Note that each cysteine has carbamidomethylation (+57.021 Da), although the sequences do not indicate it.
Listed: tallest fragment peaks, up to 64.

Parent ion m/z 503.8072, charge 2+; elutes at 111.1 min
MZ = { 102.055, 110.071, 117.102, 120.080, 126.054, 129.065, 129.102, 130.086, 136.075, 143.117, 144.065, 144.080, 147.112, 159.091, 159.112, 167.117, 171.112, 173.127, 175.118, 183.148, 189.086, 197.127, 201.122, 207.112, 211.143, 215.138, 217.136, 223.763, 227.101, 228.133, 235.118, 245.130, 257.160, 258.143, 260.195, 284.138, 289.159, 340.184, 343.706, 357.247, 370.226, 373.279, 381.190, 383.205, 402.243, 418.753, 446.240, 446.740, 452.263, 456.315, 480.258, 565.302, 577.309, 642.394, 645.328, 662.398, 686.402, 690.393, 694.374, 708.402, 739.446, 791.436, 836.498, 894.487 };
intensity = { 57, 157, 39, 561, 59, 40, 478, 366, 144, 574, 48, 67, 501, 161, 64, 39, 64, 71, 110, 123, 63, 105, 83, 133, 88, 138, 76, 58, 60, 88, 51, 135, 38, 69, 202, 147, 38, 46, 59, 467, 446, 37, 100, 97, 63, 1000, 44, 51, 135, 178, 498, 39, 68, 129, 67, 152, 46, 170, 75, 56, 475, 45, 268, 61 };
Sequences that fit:
* GIPPWVPLK (99%)
Chemical formula: C51H79N11O10; Monoisotopic mass: 1005.6011 Da; Precursor mass error: -1.3 ppm; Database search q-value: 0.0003; Order taken from the database: G1-I2
Explained peaks: y7++ = 418.753 | a2 = 143.117 | y1 = 147.112 | internal PPWV = 480.258 | y1-H2O = 129.102 | y6 = 739.446 | y3 = 357.247 | y6++ = 370.226 | y1-NH3 = 130.086 | y7 = 836.498 | y2 = 260.195 | y4 = 456.315 | internal PPWVPL = 690.393 | W immonium = 159.091 | internal PW = 284.138 | y5 = 642.394 | internal IP-CO = 183.148 | internal VP = 197.127 | internal PPW = 381.190 | internal PWV = 383.205 | internal IP = 211.143 | internal PPWVP = 577.309 | b2 = 171.112

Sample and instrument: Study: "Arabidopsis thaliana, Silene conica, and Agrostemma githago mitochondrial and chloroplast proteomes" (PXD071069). The sample: organism: Arabidopsis thaliana; strain: Col-0; material: purified chloroplasts from rosette leaves; time: about 9 weeks after sowing; medium: potting mix, short day (10 h light); extract: PreOmics iST lysis, S-trap tryptic digest. Proteolytic enzyme: trypsin. Instrument: Q Exactive HF, HCD.